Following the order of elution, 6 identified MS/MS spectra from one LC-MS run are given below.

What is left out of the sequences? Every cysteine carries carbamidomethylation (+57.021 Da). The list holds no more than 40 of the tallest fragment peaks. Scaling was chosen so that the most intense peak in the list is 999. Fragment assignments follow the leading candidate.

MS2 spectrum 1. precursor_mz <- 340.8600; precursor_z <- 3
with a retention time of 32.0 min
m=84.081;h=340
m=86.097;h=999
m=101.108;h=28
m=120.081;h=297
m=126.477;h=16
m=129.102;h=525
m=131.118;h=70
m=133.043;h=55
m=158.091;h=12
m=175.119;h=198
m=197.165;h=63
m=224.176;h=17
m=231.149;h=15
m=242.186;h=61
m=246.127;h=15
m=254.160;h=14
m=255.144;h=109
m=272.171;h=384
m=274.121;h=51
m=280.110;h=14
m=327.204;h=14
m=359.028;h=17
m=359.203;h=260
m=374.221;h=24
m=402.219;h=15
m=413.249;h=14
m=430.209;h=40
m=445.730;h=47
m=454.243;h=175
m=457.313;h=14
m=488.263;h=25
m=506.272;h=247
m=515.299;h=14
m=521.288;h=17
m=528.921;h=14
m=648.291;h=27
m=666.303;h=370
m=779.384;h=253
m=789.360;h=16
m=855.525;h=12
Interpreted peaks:
y1 +R 175.119
y2 +P 272.171
y3 +S 359.203
y4 +F 506.272
y5 +C 666.303
y6 +L 779.384
y7++ +K 454.243
b2 +IK 242.186
b4 +LC 515.299
y1-NH3 158.091
y2-H2O 254.160
y2-NH3 255.144
y4-H2O 488.263
y5-H2O 648.291
y7-NH3++ 445.730
b2-H2O 224.176
int LC-CO 246.127
int LC 274.121
Imm-K-NH3 84.081
Imm-L/I 86.097
Imm-K 101.108
Imm-F 120.081
Imm-C(cam) 133.043
Top candidate: IKLCFSPR (confidence 0.99)
Calculated mass: 1019.5586 Da
Order not shown by the fragments: none

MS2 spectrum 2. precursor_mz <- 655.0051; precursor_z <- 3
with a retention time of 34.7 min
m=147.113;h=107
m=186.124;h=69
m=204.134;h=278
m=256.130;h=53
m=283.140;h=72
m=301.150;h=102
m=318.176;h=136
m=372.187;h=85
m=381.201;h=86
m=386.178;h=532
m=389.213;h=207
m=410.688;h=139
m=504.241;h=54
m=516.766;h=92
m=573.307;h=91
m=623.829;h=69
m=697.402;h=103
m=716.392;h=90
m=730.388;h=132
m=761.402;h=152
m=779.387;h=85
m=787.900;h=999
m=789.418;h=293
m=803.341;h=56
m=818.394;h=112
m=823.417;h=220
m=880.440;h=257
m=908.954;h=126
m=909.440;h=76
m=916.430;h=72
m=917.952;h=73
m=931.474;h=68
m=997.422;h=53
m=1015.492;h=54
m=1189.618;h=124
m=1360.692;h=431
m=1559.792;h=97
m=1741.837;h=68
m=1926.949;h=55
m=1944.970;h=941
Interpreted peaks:
y1 +K 147.113
y2 +G 204.134
y3 +N 318.176
y4 +A 389.213
y5 +D 504.241
y8 +TNV 818.394
y9 +I 931.474
y14++ 789.418
b3 +RND 386.178
b6++ +YRD 410.688
b8++ +IV 516.766
b9++ +I 573.307
b10++ +T 623.829
b11 +N 1360.692
b12++ +V 730.388
b13++ +D 787.900
b14++ +A 823.417
b15++ +N 880.440
b16++ +G 908.954
y2-H2O 186.124
y3-NH3 301.150
y4-NH3 372.187
b6-NH3 803.341
b7-NH3 916.430
b8-NH3 1015.492
b13-NH3++ 779.387
Top candidate: RNDYRDIVITNVDANGK (confidence 0.99)
Calculated mass: 1961.9919 Da
Order not shown by the fragments: R1-D3, Y4-D6, I7-V8

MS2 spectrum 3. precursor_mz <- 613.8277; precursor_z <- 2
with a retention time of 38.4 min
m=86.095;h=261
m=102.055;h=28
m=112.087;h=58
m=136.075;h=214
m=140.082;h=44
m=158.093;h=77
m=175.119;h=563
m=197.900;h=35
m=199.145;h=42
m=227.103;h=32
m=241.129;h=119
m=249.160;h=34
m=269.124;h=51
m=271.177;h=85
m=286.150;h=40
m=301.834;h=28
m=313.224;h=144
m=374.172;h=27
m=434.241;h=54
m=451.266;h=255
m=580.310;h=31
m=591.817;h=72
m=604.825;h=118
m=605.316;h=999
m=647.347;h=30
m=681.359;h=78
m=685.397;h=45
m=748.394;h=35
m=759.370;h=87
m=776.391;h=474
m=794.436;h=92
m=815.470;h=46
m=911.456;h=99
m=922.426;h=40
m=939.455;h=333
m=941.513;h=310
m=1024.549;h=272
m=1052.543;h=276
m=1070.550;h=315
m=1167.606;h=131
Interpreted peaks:
y1 +R 175.119
y3 +YI 451.266
y4 +E 580.310
y5 +T 681.359
y6 +I 794.436
y7 +F 941.513
y8 +E 1070.550
b2 +RE 286.150
b5 +FIT 647.347
b6 +E 776.391
b7 +Y 939.455
b8 +I 1052.543
y1-NH3 158.093
y2-NH3 271.177
y3-NH3 434.241
b2-NH3 269.124
b6-NH3 759.370
b7-NH3 922.426
a6 748.394
a7 911.456
a8 1024.549
precursor-H2O++ 604.825
precursor-NH3++ 605.316
Imm-L/I 86.095
Imm-E 102.055
Imm-R-NH3 112.087
Imm-Y 136.075
Top candidate: REFITEYIR (confidence 0.99)
Calculated mass: 1225.6455 Da
Order not shown by the fragments: none

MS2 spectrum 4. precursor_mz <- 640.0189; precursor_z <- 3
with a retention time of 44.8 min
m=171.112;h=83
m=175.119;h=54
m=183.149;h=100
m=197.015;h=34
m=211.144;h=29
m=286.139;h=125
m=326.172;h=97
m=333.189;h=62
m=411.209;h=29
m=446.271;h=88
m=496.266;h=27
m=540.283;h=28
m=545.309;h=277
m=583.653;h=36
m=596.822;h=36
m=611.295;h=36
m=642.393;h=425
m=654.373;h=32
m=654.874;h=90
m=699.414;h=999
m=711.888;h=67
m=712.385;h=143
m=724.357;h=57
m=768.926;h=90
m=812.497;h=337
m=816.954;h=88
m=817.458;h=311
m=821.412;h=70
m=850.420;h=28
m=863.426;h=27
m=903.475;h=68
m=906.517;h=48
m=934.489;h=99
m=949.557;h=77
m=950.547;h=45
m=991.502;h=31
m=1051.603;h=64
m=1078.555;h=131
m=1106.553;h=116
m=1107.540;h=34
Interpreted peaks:
y1 +R 175.119
y3 +SA 333.189
y4 +I 446.271
y6 +PV 642.393
y7 +G 699.414
y8 +L 812.497
y9 +H 949.557
y12++ +KET 654.373
y13++ +D 711.888
y15++ +PL 816.954
b2 +LG 171.112
b3 +D 286.139
b10 1106.553
a10 1078.555
int PL-CO 183.149
int PL 211.144
int DPL 326.172
Top candidate: LGDPLDKETHLGPVISAR (confidence 0.99)
Calculated mass: 1917.0320 Da
Order not shown by the fragments: L1-G2, P4-L5, K7-T9, P13-V14, S16-A17

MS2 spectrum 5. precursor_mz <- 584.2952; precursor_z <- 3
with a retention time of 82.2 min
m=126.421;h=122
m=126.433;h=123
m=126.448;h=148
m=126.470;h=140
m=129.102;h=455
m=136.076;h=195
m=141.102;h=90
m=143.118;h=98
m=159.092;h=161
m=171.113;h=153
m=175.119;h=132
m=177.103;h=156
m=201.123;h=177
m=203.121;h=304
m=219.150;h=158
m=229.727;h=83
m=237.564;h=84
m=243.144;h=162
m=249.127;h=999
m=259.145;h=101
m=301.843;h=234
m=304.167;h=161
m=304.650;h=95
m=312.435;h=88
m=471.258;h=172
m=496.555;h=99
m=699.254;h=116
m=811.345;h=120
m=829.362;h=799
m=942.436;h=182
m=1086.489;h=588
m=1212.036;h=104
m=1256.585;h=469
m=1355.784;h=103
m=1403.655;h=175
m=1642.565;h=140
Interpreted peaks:
y2 +MV 249.127
b2 +NK 243.144
b4 +LD 471.258
b7 +EDN 829.362
b8 +L 942.436
b10 +SG 1086.489
b12 +IG 1256.585
b13 +F 1403.655
b7-H2O 811.345
int GI-CO 143.118
int GI 171.113
int LS 201.123
Top candidate: NKLDEDNLSGIGFVMV (confidence 0.90)
Calculated mass: 1749.8607 Da
Order not shown by the fragments: N1-K2, L3-D4, E5-N7, S9-G10, I11-G12, M15-V16

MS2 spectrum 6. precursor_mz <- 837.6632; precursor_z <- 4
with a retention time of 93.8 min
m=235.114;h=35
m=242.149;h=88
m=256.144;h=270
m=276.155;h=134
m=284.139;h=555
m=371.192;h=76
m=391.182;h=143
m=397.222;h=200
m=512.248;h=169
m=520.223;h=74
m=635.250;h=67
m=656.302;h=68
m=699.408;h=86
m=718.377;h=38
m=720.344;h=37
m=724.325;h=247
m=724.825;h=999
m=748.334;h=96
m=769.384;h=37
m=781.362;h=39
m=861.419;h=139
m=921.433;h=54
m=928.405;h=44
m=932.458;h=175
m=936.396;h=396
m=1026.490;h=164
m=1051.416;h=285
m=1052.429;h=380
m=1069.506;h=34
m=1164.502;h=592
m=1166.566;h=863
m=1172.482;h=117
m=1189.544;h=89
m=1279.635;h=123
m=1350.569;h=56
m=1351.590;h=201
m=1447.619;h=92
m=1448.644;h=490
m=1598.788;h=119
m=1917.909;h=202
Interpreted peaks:
y8 861.419
y9 +A 932.458
y10 +H 1069.506
y11 +P 1166.566
y12 +L 1279.635
y14++ +GV 718.377
y15 +Y 1598.788
y18 +GFD 1917.909
y20+++ +LQ 720.344
b3 +AGI 242.149
b4 +E 371.192
b8 769.384
b10 +QE 1026.490
b11 +Y 1189.544
int PLGMQE 656.302
Top candidate: AGIEPLGMQEYLQGFDYGVLPHAGCGIGLER (confidence 0.90)
Calculated mass: 3346.6115 Da
Order not shown by the fragments: A1-I3, P5-M8, Q9-E10, L12-Q13, G14-D16, G18-V19, G24-R31
Probable second peptide in the scan: LLPWLDGMLDEDEK (2+, m/z 837.41): y2 276.155, y3 391.182, y4 520.223, y5 635.250, y6 748.334, y8 936.396, y9 1051.416, y10 1164.502

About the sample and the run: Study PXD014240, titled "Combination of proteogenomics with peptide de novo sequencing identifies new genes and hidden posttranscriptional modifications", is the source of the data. The specimen is from Sordaria macrospora. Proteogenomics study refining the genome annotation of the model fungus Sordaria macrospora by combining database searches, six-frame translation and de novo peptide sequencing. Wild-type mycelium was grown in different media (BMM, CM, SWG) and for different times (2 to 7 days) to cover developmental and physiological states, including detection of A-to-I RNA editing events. The sample: strain: R19027 (wild type); genotype: wild type; genome: PRJNA391581; material: mycelium; time: 7 days; medium: BMM liquid medium; method: trypsin digestion, pH 8. enzyme=trypsin.